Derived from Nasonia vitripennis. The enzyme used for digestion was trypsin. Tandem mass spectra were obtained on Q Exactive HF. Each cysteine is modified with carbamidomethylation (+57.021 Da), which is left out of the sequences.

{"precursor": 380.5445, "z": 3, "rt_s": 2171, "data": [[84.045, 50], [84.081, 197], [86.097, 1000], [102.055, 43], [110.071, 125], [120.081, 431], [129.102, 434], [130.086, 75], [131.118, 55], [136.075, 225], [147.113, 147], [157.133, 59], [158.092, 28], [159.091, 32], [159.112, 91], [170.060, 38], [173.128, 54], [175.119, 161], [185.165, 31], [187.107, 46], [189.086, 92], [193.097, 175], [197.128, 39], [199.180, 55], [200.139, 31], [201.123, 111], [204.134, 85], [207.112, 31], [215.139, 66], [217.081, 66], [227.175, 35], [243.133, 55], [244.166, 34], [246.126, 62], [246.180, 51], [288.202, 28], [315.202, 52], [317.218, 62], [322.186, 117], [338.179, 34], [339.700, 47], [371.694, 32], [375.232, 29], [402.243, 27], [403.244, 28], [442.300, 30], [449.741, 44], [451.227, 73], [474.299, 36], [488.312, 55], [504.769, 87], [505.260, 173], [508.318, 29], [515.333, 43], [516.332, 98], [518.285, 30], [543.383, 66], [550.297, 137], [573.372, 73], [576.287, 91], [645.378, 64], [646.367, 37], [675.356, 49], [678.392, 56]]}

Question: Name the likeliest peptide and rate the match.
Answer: IQGYKVEFR - secure

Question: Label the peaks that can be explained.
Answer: [(84.045, "imm E-H2O"), (84.081, "imm K-NH3"), (86.097, "imm L/I"), (102.055, "imm E"), (120.081, "imm F"), (136.075, "imm Y"), (158.092, "y1-NH3+"), (175.119, "y1+"), (322.186, "y2+"), (339.700, "y5++"), (449.741, "y7++"), (451.227, "y3+"), (504.769, "y8-H2O++"), (505.260, "y8-NH3++"), (550.297, "y4+"), (678.392, "y5+")]

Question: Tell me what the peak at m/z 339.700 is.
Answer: m/z 339.700 is y5++: the last 5 residues (KVEFR), charge 2+.